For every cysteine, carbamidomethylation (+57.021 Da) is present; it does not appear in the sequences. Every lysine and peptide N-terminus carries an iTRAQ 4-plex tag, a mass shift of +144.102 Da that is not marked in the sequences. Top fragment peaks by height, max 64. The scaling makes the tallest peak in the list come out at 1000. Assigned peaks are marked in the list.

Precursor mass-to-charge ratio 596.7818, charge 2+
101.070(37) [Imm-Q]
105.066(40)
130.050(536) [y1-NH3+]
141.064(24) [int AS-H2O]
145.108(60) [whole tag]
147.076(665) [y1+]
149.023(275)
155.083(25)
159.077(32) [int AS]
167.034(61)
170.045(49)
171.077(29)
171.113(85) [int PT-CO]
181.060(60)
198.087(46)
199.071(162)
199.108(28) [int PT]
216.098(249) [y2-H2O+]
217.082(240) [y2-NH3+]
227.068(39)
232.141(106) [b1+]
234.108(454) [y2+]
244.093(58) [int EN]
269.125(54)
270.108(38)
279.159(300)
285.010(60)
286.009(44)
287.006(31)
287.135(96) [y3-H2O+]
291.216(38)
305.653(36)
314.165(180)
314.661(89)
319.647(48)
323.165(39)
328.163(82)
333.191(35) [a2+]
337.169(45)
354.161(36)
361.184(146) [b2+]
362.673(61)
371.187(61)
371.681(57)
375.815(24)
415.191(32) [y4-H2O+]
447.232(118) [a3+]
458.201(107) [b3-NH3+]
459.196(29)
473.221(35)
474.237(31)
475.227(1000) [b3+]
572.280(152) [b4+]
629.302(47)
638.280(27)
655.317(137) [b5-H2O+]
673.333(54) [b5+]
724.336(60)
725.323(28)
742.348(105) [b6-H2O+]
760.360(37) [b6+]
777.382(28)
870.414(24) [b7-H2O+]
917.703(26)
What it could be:
1. SENPTSQASQ: 99%
PTMs: only the fixed ones; Calculated mass: 1191.5489 Da; Mass error: +0.1 ppm; Source protein: LIM domain-binding protein 1 (LDB1, Q86U70); Position in protein: 402-411; Measured neutral mass: 1191.549 Da

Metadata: Sample origin: Homo sapiens. Sample conditions: strain: HCT116; material: cells; health: colorectal cancer; itraq mix: metastatic clone (116, 117) vs non-metastatic parent clone (114, 115). Protease: trypsin. The peptides were measured on LTQ Orbitrap Velos.